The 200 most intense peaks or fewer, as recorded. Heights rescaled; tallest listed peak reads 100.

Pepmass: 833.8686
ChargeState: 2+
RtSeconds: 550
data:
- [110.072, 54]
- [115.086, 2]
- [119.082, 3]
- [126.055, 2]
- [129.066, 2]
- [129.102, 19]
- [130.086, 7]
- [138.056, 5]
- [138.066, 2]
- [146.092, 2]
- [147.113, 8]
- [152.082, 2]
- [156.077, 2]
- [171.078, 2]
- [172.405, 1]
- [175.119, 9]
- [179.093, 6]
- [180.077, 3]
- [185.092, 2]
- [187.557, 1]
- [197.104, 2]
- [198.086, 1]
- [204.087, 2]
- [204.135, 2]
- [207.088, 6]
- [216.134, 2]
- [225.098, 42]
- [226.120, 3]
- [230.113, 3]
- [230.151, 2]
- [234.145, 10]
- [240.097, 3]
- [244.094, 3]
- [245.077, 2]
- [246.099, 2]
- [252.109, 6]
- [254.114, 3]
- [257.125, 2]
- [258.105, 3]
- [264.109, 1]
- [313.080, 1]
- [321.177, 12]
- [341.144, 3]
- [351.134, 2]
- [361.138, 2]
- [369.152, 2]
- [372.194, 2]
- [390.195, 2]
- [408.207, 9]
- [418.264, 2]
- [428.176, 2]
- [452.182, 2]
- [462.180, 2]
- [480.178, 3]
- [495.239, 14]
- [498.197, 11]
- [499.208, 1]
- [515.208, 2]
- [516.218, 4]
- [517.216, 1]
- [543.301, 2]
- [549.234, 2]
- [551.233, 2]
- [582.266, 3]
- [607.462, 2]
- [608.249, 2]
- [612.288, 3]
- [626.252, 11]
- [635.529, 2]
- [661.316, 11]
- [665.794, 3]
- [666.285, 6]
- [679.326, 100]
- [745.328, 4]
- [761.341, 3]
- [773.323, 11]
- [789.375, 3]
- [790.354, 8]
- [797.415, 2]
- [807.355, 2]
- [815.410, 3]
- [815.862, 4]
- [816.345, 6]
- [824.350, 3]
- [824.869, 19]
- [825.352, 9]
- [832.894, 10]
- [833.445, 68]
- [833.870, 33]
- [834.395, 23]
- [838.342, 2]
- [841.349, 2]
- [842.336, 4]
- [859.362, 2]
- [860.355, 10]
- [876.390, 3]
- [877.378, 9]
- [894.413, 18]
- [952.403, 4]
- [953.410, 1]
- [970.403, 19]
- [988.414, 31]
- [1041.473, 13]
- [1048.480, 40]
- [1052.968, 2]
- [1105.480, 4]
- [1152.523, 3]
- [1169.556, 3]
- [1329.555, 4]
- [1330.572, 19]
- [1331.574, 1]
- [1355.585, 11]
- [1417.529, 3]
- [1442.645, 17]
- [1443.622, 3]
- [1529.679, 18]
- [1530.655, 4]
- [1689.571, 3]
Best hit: HSSGEQFSQPSSSSSK 99%
Formula: C67H103N21O29
Monoisotopic mass: 1665.7231 Da
Intensity explained: 63%
Species: Apis mellifera
Measured neutral mass: 1665.723 Da
Order not shown by the fragments: none
Identified fragments: imm. H 110.07, y1-H2O 129.10, y1-NH3 130.09, y1 147.11, internal-PS 185.09, a2 197.10, b2-H2O 207.09, y2-H2O 216.13, b2 225.10, internal-QP 226.12, y2 234.15, y3 321.18, internal-SSGE 361.14, b4 369.15, y4-H2O 390.20, y4 408.21, b5-H2O 480.18, y5 495.24, b5 498.20, y6 582.27, b6-H2O 608.25, b6 626.25, y7-H2O 661.32, y7 679.33, a7 745.33, b7 773.32, y8-H2O 789.38, y8-NH3 790.35, p-H2O 2+ 824.87, p-NH3 2+ 825.35, p 2+ 833.87, b8-H2O 842.34, b8 860.36, y9-H2O 876.39, y9-NH3 877.38, y9 894.41, b9-H2O 970.40, b9 988.41, y10 1041.47, y11-NH3 1152.52, y11 1169.56, b13-NH3 1329.56, y13 1355.59, y14 1442.65, y15 1529.68

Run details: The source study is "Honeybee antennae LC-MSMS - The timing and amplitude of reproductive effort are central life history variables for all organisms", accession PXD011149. The specimen is from Apis mellifera. Proteins were cut into peptides with trypsin. Acquired on Q Exactive.